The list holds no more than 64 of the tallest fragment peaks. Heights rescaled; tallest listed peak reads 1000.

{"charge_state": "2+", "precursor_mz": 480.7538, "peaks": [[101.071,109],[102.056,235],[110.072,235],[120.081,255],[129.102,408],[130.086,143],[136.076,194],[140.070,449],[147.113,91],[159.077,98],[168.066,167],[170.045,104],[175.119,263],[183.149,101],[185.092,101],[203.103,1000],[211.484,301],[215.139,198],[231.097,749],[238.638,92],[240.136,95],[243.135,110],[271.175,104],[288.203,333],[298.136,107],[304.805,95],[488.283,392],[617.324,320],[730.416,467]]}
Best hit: TELEAELR [almost certain, 99%]
Mods: none
Monoisotopic mass: 959.4924 Da
Mass error: +0.7 ppm
Matched intensity: 57%
Bond coverage: 5 of 7
Species: Cupriavidus necator
Peaks accounted for: 102.06 immonium E, 175.12 y1, 203.10 a2, 215.14 int. EL-CO, 231.10 b2, 243.14 int. EL, 271.18 y2-NH3, 288.20 y2, 488.28 y4, 617.32 y5, 730.42 y6

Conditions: Sample organism: Cupriavidus necator H16. enzyme=trypsin. Acquisition was done on Q Exactive HF. These are deconvoluted peaks, so an ion of higher charge, the precursor included, can appear at its 1+ m/z.